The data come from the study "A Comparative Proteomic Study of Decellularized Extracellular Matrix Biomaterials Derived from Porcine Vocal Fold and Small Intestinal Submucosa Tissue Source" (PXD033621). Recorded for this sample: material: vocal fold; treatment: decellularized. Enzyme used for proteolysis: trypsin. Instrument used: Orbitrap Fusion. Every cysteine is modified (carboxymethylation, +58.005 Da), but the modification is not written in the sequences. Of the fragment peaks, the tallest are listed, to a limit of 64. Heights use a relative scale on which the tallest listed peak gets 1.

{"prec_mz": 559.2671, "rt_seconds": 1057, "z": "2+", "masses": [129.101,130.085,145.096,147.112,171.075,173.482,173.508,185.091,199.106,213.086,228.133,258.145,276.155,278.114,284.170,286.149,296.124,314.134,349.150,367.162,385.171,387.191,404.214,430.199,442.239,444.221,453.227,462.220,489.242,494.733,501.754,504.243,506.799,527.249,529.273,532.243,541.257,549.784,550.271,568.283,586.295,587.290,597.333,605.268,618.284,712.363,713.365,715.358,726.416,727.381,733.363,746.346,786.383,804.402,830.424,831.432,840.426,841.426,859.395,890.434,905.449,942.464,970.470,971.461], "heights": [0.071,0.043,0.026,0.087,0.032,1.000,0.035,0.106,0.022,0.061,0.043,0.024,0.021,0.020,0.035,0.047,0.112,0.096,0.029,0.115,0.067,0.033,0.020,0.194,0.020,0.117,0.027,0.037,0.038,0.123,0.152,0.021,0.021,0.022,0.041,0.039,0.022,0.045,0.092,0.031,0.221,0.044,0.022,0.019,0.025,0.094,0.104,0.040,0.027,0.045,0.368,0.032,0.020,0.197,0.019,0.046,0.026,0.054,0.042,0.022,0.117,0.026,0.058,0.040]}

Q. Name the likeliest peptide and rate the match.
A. DPTAFGSGTHK (0.99)

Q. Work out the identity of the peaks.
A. [(129.101, "y1-H2O"), (130.085, "y1-NH3"), (147.112, "y1"), (185.091, "a2"), (199.106, "internal-PT"), (213.086, "b2"), (284.170, "y2"), (296.124, "b3-H2O"), (314.134, "b3"), (349.150, "internal-FGSG"), (367.162, "b4-H2O"), (385.171, "b4"), (442.239, "y4"), (444.221, "y9-H2O(2+)"), (453.227, "y9(2+)"), (501.754, "y10(2+)"), (504.243, "a5"), (529.273, "y5"), (532.243, "b5"), (568.283, "y6-H2O"), (586.295, "y6"), (715.358, "y7-H2O"), (733.363, "y7"), (786.383, "y8-H2O"), (804.402, "y8"), (905.449, "y9")]

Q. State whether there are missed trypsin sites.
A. It has none.

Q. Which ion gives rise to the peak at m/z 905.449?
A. For m/z 905.449, the assignment is y9: the last 9 residues (TAFGSGTHK), charge 1+.